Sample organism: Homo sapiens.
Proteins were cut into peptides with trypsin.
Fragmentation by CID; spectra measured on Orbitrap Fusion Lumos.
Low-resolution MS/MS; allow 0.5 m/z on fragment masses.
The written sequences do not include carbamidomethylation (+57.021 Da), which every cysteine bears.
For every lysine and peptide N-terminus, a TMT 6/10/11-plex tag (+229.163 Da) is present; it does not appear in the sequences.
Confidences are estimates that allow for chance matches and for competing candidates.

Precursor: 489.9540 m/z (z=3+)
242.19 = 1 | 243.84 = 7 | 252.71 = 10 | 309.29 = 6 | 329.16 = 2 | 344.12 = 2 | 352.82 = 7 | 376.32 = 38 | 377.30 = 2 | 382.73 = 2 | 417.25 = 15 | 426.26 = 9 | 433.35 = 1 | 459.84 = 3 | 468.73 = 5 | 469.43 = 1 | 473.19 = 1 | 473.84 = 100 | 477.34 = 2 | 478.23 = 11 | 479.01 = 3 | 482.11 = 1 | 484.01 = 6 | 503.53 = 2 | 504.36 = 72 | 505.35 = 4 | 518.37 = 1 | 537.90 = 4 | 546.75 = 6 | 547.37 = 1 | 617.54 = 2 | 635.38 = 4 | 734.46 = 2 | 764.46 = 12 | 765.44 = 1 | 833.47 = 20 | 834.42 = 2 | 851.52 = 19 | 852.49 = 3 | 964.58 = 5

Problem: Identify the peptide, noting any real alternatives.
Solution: EYLESLQK
Assignment confidence: 99%

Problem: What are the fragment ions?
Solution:
- y1, 376.32
- y2, 504.36
- y2^2+, 252.71
- y3^2+, 309.29
- y4^2+, 352.82
- y6^2+, 473.84
- b3, 635.38
- b4, 764.46
- b4^2+, 382.73
- b5, 851.52
- b5^2+, 426.26
- b6, 964.58
- b7-18^2+, 537.90
- y5^2+ or b5-18^2+, 417.25
- y5 or b5-18, 833.47
- precursor-18^3+, 484.01
- y1 iso1, 377.30
- y2 iso1, 505.35
- b4 iso1, 765.44
- b5 iso1, 852.49

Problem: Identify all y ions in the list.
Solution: y1, y2, y3, y4 and y6.

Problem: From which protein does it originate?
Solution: Cell division cycle-associated 7-like protein (CDCA7L, Q96GN5), residues 441 to 448.

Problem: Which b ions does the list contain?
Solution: b3, b4, b5 and b6.